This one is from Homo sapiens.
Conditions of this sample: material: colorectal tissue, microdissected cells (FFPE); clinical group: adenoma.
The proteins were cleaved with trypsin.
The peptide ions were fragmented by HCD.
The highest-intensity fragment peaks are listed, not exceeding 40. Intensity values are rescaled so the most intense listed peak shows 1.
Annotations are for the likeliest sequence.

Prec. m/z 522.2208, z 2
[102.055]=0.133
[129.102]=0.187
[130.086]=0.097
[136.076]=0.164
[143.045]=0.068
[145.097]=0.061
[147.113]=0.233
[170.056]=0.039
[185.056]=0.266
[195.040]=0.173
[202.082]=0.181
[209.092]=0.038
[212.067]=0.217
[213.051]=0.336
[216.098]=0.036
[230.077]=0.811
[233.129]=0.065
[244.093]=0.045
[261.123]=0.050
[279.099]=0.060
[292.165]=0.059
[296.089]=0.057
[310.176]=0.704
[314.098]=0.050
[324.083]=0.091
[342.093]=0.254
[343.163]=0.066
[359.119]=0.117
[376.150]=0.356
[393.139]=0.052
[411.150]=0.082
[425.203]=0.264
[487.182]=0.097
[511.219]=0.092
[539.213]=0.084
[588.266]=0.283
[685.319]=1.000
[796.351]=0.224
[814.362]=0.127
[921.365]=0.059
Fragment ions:
- 147.113: y1
- 310.176: y2
- 425.203: y3
- 588.266: y4
- 685.319: y5
- 343.163: y5^2+
- 814.362: y6
- 230.077: b2
- 359.119: b3
- 129.102: y1-H2O
- 130.086: y1-NH3
- 292.165: y2-H2O
- 796.351: y6-H2O
- 212.067: b2-H2O
- 213.051: b2-NH3
- 342.093: b3-NH3
- 202.082: a2
- 216.098: NE-CO internal
- 233.129: PY-CO internal
- 244.093: NE internal
- 261.123: PY internal
- 279.099: YD internal
- 376.150: PYD internal
- 539.213: PYDY internal
- 102.055: imm E
- 136.076: imm Y
Matches:
- N[Deamidated]NEPYDYK (confidence 0.75)
- NN[Deamidated]EPYDYK (confidence 0.20)
Protein match: Kynurenine--oxoglutarate transaminase 3 (KYAT3, Q6YP21)
Protein positions: 389-396
Organism: Homo sapiens
Measured neutral mass: 1042.427 Da